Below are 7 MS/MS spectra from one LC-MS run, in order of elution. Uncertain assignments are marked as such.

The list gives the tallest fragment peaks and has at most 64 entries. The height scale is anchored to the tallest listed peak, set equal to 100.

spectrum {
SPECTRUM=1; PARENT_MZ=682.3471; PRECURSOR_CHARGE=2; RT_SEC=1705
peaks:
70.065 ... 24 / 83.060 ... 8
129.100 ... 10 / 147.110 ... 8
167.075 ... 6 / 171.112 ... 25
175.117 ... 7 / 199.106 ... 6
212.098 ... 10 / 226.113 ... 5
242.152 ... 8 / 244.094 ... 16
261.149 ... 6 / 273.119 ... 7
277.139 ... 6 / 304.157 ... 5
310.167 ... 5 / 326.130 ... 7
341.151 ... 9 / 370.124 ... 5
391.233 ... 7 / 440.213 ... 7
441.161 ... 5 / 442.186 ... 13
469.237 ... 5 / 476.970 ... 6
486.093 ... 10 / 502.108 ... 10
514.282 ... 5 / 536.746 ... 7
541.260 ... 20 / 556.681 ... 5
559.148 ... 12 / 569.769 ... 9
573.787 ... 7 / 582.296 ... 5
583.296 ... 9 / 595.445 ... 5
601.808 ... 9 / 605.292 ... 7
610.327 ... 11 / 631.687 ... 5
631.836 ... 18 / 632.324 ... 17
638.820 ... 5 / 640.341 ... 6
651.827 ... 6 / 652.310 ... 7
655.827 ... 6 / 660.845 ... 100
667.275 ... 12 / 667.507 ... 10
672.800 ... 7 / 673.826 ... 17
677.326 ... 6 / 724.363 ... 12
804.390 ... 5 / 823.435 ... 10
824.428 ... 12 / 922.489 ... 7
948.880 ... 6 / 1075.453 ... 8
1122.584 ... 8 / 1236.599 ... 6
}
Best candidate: TPNEVVYK(+43.01)ENK
Chance of being right: 85%
Close rivals: n/a
Modifications: carbamylation on K8; Molecular formula: C59H94N16O21; Protein's organism: Haloferax mediterranei; Observed mass: 1362.680 Da
Interpreted peaks: [(147.110, "y1"), (724.363, "y5"), (823.435, "y6"), (922.489, "y7"), (583.296, "y9++"), (199.106, "b2"), (442.186, "b4"), (541.260, "b5"), (640.341, "b6"), (171.112, "a2"), (673.826, "precursor-NH3++"), (440.213, "internal PNEV"), (70.065, "imm P")]

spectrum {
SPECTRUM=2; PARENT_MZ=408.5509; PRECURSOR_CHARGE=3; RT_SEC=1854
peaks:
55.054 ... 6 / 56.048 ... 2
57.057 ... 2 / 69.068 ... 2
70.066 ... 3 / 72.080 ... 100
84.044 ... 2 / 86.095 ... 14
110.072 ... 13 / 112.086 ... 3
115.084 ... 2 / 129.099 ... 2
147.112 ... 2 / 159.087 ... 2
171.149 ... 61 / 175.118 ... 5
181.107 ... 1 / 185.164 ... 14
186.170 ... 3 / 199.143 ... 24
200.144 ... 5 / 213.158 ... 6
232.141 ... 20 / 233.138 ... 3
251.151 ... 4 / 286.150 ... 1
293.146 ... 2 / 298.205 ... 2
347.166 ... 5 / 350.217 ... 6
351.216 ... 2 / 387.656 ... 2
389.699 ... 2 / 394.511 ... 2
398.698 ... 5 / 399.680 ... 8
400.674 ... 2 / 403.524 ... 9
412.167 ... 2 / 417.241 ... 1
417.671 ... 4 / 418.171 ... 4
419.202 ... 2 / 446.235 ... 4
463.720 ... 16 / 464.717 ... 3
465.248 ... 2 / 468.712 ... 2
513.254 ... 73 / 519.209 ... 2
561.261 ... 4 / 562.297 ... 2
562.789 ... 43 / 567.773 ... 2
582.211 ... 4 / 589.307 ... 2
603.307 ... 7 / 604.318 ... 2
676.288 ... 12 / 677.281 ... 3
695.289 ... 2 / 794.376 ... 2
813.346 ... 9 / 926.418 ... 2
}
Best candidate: VVVIHDDVN(+0.98)GR
Chance of being right: 99%
Close rivals: n/a
Modifications: deamidation on N9; Molecular formula: C52H86N16O18; Protein's organism: Haloferax mediterranei; Observed mass: 1222.631 Da
Interpreted peaks: [(175.118, "y1"), (232.141, "y2"), (347.166, "y3"), (446.235, "y4"), (561.261, "y5"), (676.288, "y6"), (813.346, "y7"), (463.720, "y8++"), (513.254, "y9++"), (562.789, "y10++"), (199.143, "b2"), (171.149, "a2"), (185.164, "internal VI-CO"), (213.158, "internal VI"), (251.151, "internal IH"), (350.217, "internal VIH"), (72.080, "imm V"), (86.095, "imm L/I"), (110.072, "imm H"), (112.086, "imm R-NH3")]

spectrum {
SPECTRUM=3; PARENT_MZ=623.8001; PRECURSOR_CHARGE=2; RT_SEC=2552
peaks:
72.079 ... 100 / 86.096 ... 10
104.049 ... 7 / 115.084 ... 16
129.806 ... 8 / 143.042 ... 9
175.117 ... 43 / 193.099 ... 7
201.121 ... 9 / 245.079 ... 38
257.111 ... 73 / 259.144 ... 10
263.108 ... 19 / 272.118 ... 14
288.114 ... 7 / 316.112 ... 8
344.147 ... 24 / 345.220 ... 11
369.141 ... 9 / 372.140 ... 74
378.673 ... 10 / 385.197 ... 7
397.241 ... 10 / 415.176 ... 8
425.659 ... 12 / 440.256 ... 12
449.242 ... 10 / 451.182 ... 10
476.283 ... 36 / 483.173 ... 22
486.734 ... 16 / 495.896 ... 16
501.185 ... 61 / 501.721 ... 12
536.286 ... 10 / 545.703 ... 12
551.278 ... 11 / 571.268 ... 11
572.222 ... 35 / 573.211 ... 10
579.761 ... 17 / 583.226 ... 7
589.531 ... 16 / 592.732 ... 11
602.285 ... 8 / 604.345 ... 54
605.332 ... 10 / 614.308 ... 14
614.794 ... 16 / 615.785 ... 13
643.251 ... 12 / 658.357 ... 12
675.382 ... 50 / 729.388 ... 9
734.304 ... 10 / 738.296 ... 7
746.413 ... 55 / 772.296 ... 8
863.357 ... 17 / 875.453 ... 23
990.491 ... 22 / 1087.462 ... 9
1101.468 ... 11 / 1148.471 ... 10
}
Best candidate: (+27.99)-EVDEAAQSTLR
Chance of being right: 90%
Close rivals: n/a
Modifications: formylation on the N-terminus; Molecular formula: C50H83N15O22; Protein's organism: Haloferax mediterranei; Observed mass: 1245.586 Da
Interpreted peaks: [(175.117, "y1"), (476.283, "y4"), (604.345, "y5"), (675.382, "y6"), (746.413, "y7"), (875.453, "y8"), (990.491, "y9"), (257.111, "b2"), (372.140, "b3"), (501.185, "b4"), (572.222, "b5"), (643.251, "b6"), (658.357, "y6-NH3"), (729.388, "y7-NH3"), (486.734, "y9-H2O++"), (536.286, "y10-H2O++"), (483.173, "b4-H2O"), (344.147, "a3"), (614.794, "precursor-H2O++"), (316.112, "internal DEA"), (72.079, "imm V"), (86.096, "imm L/I")]

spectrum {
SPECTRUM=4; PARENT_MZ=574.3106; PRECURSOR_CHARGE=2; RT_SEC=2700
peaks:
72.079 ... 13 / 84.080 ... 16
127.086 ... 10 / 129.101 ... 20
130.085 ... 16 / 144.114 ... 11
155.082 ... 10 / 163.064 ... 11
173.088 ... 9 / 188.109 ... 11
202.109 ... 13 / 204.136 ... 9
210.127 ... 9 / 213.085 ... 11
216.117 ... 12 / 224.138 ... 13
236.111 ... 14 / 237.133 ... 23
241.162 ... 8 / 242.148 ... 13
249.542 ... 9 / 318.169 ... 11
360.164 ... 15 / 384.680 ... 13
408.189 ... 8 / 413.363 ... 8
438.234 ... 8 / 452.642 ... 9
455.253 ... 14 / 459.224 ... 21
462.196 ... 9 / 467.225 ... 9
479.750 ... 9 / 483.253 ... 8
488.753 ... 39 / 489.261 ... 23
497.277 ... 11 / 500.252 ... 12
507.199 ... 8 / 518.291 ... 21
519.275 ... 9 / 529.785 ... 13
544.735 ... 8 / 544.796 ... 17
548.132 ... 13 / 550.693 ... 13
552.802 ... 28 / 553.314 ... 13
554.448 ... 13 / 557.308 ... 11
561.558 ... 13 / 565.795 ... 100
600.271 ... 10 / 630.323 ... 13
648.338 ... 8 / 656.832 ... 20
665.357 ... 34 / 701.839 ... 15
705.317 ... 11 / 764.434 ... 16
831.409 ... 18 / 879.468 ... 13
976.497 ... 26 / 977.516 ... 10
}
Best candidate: K(+43.01)PDVFTVNGK
Chance of being right: 85%
Close rivals: (+43.01)-KPDVFTVNGK (confidence 5%)
Positional isomers that this scan does not fully resolve.
Modifications: carbamylation on K1; Molecular formula: C51H82N14O16; Protein's organism: Haloferax mediterranei; Observed mass: 1146.607 Da
Interpreted peaks for the first candidate: [(204.136, "y2"), (518.291, "y5"), (665.357, "y6"), (764.434, "y7"), (879.468, "y8"), (976.497, "y9"), (488.753, "y9++"), (483.253, "b4"), (630.323, "b5"), (129.101, "y1-H2O"), (130.085, "y1-NH3"), (648.338, "y6-NH3"), (479.750, "y9-H2O++"), (144.114, "a1"), (241.162, "a2"), (565.795, "precursor-NH3++"), (459.224, "internal PDVF"), (72.079, "imm V"), (84.080, "imm K-NH3")]

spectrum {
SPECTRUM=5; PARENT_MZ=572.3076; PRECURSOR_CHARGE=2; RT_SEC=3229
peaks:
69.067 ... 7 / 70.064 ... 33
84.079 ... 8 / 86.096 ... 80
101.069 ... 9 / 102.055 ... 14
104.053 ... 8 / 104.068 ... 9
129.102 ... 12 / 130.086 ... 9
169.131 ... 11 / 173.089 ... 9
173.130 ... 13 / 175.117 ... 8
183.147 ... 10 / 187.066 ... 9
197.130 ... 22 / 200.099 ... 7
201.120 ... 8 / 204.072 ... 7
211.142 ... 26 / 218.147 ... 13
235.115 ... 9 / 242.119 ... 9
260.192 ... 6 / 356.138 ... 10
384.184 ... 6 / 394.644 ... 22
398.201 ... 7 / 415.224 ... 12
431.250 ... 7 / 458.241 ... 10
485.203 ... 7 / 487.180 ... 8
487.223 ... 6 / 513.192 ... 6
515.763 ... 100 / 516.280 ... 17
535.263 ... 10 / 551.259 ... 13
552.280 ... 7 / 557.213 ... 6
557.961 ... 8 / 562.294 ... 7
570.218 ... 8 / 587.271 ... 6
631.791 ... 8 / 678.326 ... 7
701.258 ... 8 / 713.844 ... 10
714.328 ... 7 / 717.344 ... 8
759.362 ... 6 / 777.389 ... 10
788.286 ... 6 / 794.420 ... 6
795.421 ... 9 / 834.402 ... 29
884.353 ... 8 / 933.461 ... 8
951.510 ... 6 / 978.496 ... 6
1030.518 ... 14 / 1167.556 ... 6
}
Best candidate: IPVFN(+0.98)PEQAK
Chance of being right: 35%
Close rivals: IPVFNPEQ(+0.98)AK (confidence 25%)
Positional isomers that this scan does not fully resolve.
Observed mass: 1142.601 Da
Interpreted peaks for the first candidate: [(218.147, "y2"), (834.402, "y7"), (933.461, "y8"), (1030.518, "y9"), (515.763, "y9++"), (211.142, "b2"), (129.102, "y1-H2O"), (130.086, "y1-NH3"), (201.120, "y2-NH3"), (183.147, "a2"), (169.131, "internal PV-CO"), (197.130, "internal PV"), (70.064, "imm P"), (84.079, "imm K-NH3"), (86.096, "imm L/I"), (101.069, "imm Q"), (102.055, "imm E")]

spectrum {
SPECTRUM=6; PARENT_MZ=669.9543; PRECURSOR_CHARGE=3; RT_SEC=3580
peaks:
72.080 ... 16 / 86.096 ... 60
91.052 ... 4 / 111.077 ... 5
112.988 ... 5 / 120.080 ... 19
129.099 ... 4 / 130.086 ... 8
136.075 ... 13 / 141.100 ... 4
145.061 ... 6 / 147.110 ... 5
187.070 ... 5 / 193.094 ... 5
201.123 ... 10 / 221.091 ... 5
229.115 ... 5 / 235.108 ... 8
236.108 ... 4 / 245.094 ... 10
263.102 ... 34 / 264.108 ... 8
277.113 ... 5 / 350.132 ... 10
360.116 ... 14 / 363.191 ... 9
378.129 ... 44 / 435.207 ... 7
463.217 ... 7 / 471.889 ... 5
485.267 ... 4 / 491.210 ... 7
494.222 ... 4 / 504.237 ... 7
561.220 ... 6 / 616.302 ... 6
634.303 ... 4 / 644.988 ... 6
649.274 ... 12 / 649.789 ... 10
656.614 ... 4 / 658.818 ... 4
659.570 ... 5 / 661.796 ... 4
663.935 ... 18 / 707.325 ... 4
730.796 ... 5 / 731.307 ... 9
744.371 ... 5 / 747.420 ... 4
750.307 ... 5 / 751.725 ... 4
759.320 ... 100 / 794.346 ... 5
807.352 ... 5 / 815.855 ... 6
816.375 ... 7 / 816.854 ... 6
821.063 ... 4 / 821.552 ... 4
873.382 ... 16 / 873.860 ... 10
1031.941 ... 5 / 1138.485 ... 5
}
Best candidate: (+27.99)-SFDIGYDGEDHHIMSEK
Chance of being right: 45%
Close rivals: S(+27.99)FDIGYDGEDHHIMSEK (confidence 40%)
Positional isomers that this scan does not fully resolve.
Protein's organism: Haloferax mediterranei; Observed mass: 2006.841 Da
Interpreted peaks for the first candidate: [(147.110, "y1"), (363.191, "y3"), (494.222, "y4"), (744.371, "y6"), (649.274, "y11++"), (730.796, "y12++"), (759.320, "y13++"), (815.855, "y14++"), (873.382, "y15++"), (263.102, "b2"), (378.129, "b3"), (491.210, "b4"), (130.086, "y1-NH3"), (750.307, "y13-H2O++"), (807.352, "y14-NH3++"), (245.094, "b2-H2O"), (360.116, "b3-H2O"), (235.108, "a2"), (350.132, "a3"), (463.217, "a4"), (663.935, "precursor-H2O+++"), (187.070, "internal GE"), (193.094, "internal GY-CO"), (221.091, "internal GY"), (86.096, "imm L/I"), (120.080, "imm F"), (136.075, "imm Y")]

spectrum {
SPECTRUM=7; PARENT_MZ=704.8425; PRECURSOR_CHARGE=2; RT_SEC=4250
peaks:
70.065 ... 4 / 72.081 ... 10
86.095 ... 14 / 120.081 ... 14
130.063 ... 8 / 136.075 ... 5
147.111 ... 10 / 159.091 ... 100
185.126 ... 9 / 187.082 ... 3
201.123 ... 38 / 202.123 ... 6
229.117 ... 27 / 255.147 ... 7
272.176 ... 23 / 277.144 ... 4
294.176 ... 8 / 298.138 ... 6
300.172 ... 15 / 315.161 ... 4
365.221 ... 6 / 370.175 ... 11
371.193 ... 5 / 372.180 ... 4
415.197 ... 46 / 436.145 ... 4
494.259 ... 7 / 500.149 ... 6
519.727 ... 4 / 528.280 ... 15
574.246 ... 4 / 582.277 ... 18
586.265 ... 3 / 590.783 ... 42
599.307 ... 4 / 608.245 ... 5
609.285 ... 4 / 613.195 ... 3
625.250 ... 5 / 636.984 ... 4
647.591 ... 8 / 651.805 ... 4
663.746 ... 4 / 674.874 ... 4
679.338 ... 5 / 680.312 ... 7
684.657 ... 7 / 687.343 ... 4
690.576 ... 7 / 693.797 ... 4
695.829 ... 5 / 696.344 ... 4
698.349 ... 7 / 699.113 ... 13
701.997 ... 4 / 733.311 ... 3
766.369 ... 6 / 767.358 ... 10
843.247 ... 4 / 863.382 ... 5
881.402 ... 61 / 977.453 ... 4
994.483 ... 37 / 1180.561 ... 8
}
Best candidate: DIWLNSAN(+0.98)EAFK
Chance of being right: 90%
Close rivals: DIWLN(+0.98)SANEAFK (confidence 10%)
Positional isomers that this scan does not fully resolve.
Modifications: deamidation on N8; Molecular formula: C64H93N15O21; Protein's organism: Haloferax mediterranei; Observed mass: 1407.670 Da
Interpreted peaks for the first candidate: [(147.111, "y1"), (294.176, "y2"), (365.221, "y3"), (494.259, "y4"), (609.285, "y5"), (680.312, "y6"), (767.358, "y7"), (881.402, "y8"), (994.483, "y9"), (1180.561, "y10"), (590.783, "y10++"), (229.117, "b2"), (415.197, "b3"), (528.280, "b4"), (863.382, "y8-H2O"), (977.453, "y9-NH3"), (582.277, "y10-NH3++"), (201.123, "a2"), (695.829, "precursor-H2O++"), (272.176, "internal IW-CO"), (300.172, "internal IW"), (86.095, "imm L/I"), (120.081, "imm F"), (159.091, "imm W")]

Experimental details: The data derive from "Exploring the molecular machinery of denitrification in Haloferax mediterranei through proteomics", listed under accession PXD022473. Origin (species): Haloferax mediterranei ATCC 33500. The enzyme used for digestion was trypsin. Fragmentation used: CID.